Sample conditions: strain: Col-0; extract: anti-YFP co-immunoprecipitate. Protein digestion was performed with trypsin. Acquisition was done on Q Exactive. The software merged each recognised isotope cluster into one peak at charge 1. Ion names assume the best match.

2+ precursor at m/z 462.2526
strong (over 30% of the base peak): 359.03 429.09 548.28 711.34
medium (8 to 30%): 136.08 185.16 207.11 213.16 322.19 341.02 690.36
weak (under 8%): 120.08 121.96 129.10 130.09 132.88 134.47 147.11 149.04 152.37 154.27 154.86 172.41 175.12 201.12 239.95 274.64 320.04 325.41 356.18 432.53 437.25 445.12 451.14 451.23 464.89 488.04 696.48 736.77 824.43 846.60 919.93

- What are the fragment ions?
  120.08 is Imm-F, 136.08 is Imm-Y, 175.12 is y1, 185.16 is a2, 213.16 is b2, 274.64 is y4++, 322.19 is y2, 356.18 is y5++, 451.23 is y3, 548.28 is y4, 711.34 is y5, 824.43 is y6

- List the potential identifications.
  * VLYPEFR [secure, 99%]

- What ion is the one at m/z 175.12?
  m/z: 175.12 | Ion: y1 | Description: the last residue (R), charge 1+

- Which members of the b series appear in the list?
  b2.

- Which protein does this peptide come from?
  DNA topoisomerase (At4g31210, F4JRX3), residues 994 to 1000; number of other genes with the same peptide: 4.